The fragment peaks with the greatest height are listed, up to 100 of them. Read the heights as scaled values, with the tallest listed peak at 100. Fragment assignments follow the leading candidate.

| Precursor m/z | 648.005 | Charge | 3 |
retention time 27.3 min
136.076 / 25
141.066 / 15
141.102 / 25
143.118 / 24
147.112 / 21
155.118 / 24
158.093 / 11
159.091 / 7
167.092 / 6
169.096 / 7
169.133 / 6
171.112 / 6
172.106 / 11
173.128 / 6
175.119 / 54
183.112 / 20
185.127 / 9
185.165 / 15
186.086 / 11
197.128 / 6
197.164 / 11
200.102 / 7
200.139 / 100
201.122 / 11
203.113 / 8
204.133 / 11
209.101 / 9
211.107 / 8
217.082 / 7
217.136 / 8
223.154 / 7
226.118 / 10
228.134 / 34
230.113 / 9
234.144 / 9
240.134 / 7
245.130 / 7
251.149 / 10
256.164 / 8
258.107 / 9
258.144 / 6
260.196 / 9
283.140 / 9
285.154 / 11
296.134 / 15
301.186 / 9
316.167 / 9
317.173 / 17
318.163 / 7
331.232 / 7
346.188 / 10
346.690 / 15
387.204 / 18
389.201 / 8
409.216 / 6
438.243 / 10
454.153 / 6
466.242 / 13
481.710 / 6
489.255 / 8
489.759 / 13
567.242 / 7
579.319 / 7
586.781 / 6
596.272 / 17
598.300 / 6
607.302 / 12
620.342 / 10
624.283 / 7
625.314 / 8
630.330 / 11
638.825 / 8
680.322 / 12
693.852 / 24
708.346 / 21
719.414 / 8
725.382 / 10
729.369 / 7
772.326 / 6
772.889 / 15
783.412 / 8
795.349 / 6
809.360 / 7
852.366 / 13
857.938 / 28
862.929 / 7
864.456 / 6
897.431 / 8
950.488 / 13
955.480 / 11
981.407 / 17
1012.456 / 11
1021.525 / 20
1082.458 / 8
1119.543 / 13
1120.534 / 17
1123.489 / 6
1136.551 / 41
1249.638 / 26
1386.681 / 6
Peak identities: {"175.119": "y1", "607.302": "y5", "708.346": "y6", "950.488": "y8", "1021.525": "y9", "1136.551": "y10", "1249.638": "y11", "625.314": "y11^2+", "1386.681": "y12", "693.852": "y12^2+", "729.369": "y13^2+", "772.889": "y14^2+", "857.938": "y16^2+", "228.134": "b2", "285.154": "b3", "158.093": "y1-NH3", "211.107": "b2-NH3", "200.139": "a2", "240.134": "int. GIS-H2O", "258.144": "int. GIS", "296.134": "int. SAH", "409.216": "int. ISAH"}
Interpretation: NIGISAHIDAGK[+57.0215]TTTTER
Confidence: 0.75
Other candidates: something else - 0.25

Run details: The sample analysed here came from Escherichia coli. The proteins had been digested by trypsin. Fragmentation by HCD; spectra measured on Q Exactive.